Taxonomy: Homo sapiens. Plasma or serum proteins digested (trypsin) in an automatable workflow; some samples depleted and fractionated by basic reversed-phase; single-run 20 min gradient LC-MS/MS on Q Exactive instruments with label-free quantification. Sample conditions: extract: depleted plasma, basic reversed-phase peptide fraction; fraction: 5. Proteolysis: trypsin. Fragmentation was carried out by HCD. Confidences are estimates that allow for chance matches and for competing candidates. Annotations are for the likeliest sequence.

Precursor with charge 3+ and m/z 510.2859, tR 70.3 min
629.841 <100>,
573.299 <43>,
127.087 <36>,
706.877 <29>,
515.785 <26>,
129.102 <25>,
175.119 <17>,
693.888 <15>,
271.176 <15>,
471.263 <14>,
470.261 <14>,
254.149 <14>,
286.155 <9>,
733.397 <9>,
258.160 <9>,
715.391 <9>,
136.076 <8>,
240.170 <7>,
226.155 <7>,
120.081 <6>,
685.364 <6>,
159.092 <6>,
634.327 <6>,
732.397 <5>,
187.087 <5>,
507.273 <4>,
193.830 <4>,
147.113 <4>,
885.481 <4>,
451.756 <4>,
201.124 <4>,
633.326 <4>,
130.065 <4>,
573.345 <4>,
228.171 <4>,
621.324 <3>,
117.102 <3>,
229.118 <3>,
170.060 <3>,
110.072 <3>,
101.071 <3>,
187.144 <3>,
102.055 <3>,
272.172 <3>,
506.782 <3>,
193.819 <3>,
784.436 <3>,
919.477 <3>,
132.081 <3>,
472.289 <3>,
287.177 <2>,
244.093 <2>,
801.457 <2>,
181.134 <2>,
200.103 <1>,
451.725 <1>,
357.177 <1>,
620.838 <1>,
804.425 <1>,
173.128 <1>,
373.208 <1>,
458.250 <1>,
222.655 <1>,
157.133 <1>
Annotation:
101.071 Imm-Q
102.055 Imm-E
127.087 b2-H2O++
173.128 internal TV-CO
175.119 y1+
201.124 internal TV
222.655 y3++
229.118 internal ID
244.093 internal DQ
254.149 b2-NH3+
271.176 b2+
287.177 y4++
357.177 internal IDQ
451.756 y7++
506.782 y8-H2O++
507.273 y8-NH3++
515.785 y8++
573.299 y9++
573.345 y4+
620.838 y10-H2O++
621.324 y10-NH3++
629.841 y10++
685.364 y5-NH3+
693.888 y11++
784.436 y6-NH3+
801.457 y6+
885.481 y7-NH3+
Ranked matches:
* (+43.01)-VKIDQTVEELRR	95%
Monoisotopic mass: 1527.8369 Da
Error: -0.7 ppm
Matched intensity: 59%
From protein: Apolipoprotein A-IV (APOA4, P06727)
Location: 210-221
Order not fixed by the main ion series: V7-E8, L10-R11